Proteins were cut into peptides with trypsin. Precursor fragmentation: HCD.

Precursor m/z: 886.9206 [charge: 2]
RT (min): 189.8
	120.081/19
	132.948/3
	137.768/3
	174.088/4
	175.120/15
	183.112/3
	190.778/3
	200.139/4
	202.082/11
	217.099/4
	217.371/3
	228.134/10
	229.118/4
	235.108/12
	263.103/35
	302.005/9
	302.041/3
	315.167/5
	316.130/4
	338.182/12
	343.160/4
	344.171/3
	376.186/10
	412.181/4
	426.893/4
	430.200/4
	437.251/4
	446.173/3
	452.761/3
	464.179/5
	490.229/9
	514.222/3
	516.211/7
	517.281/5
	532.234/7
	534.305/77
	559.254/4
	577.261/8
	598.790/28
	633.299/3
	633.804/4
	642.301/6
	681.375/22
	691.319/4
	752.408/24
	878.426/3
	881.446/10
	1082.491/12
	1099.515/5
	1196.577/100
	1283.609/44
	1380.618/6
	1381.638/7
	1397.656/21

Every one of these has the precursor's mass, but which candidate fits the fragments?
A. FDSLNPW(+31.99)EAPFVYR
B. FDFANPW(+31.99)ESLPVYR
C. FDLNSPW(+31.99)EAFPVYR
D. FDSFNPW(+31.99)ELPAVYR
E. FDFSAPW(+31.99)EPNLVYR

FDLNSPW(+31.99)EAFPVYR (C).

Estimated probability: 90%
Assignments:
imm(F) 120.081
int. NS-CO 174.088
y1+ 175.120
int. LN-CO 200.139
int. NS 202.082
int. LN 228.134
int. DL 229.118
a2+ 235.108
b2+ 263.103
int. LNS 315.167
int. PW(+31.99) 316.130
y2+ 338.182
int. DLN 343.160
b3+ 376.186
y3+ 437.251
b4+ 490.229
int. PW(+31.99)EA 516.211
y4-NH3+ 517.281
y4+ 534.305
b5-H2O+ 559.254
b5+ 577.261
y9++ 598.790
y10-H2O++ 633.299
y10-NH3++ 633.804
y10++ 642.301
y5+ 681.375
y6+ 752.408
y7+ 881.446
y8-NH3+ 1082.491
y8+ 1099.515
y9+ 1196.577
y10+ 1283.609
y11-NH3+ 1380.618
y11+ 1397.656